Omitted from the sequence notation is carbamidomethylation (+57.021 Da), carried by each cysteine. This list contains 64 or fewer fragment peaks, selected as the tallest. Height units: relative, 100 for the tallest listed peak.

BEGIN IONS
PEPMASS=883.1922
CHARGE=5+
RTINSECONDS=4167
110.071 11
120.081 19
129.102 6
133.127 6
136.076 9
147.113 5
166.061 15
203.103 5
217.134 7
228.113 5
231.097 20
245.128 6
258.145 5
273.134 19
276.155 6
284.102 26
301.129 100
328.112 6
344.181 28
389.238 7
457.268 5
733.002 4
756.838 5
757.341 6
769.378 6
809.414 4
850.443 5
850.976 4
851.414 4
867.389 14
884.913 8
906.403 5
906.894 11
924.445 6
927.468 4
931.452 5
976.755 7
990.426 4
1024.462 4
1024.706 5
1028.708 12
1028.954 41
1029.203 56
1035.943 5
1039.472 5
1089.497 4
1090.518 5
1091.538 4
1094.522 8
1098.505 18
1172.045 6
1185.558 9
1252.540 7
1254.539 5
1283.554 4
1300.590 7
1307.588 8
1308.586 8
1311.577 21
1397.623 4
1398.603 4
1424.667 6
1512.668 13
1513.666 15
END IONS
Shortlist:
1) YHPFLYDRETYPDDPCFPSKLKDEDDEDDCFILEK | 90%
Molecular formula: C197H279N45O67S2
Precursor mass error: -0.1 ppm
Matched intensity: 39%
Protein match: Structural maintenance of chromosomes flexible hinge domain-containing protein 1 (SMCHD1, A6NHR9)
Taxon: Homo sapiens
Measured neutral mass: 4410.925 Da
Marked peaks: immonium H at 110.071, immonium F at 120.081, y1-H2O at 129.102, immonium Y at 136.076, y1 at 147.113, y2-H2O at 258.145, b4++ at 273.134, y2 at 276.155, b2 at 301.129, internal-PDD at 328.112, y3 at 389.238, y6 at 809.414, y21+++ at 867.389, b14++ at 906.894, y7 at 924.445, y8 at 1039.472, y18-H2O++ at 1089.497, y18++ at 1098.505, y19++ at 1172.045, y10 at 1283.554, y21++ at 1300.590

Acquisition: Organism: Homo sapiens. Protein cleavage by trypsin. The peptide ions were fragmented by HCD.